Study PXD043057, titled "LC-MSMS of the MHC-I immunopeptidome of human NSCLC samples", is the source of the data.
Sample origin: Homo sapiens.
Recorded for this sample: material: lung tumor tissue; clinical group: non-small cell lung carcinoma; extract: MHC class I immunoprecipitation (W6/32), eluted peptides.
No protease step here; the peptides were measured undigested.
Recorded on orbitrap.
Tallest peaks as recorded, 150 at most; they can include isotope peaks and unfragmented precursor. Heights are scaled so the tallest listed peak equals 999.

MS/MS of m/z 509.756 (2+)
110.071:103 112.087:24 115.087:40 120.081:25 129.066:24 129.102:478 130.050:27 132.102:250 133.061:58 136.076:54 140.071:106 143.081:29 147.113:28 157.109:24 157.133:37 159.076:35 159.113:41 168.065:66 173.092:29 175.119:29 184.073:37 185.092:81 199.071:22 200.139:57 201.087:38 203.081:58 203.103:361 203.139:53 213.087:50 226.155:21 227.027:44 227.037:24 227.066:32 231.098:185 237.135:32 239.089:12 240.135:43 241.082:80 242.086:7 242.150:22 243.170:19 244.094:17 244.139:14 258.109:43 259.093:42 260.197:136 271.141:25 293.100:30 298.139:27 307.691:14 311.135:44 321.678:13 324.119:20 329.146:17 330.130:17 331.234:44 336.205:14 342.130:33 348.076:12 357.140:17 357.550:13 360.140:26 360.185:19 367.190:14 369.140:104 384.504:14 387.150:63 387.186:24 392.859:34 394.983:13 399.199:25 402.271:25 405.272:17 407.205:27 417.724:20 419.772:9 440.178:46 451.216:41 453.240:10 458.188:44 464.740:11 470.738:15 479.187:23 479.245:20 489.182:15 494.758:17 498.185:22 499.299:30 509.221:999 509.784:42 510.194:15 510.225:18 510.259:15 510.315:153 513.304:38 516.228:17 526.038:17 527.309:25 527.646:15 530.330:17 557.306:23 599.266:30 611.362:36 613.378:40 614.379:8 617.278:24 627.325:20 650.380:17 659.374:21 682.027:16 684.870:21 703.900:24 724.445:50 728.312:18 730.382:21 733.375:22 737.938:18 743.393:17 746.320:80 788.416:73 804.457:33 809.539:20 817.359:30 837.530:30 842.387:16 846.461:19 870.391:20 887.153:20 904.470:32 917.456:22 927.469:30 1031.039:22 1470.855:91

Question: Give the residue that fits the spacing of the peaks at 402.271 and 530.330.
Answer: A gap of 128.059 fits glutamine (Q), residue mass 128.059.

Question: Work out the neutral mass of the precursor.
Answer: Take the m/z, subtract 1.00728, multiply what remains by 2, and you get 1017.497 Da.

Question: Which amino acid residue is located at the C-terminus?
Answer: Residue: leucine or isoleucine (L/I).

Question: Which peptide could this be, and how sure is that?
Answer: TEEEQAAKL
Estimated confidence: 99%

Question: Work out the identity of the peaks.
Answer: a2 203.103; y1 132.102; b2 231.098; y2 260.197; internal EEQ-18 369.140; y7 788.416; internal EEQ 387.150; b2-18 213.087; y3 331.234; internal EEQA 458.188; internal EQA-18 311.135; y5-17 513.304; b3-18 342.130; b3 360.140; y4 402.271; internal QAA 271.141; y8 917.456; y6 659.374; b8-17 870.391; y2-17 243.170; internal EQA 329.146; y5 530.330; b4 489.182; y6-17^2+ 321.678

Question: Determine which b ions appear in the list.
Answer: b2, b3 and b4.

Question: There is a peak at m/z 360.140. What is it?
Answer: The signal at m/z 360.140 is annotated b3: the first 3 residues (TEE), charge 1+.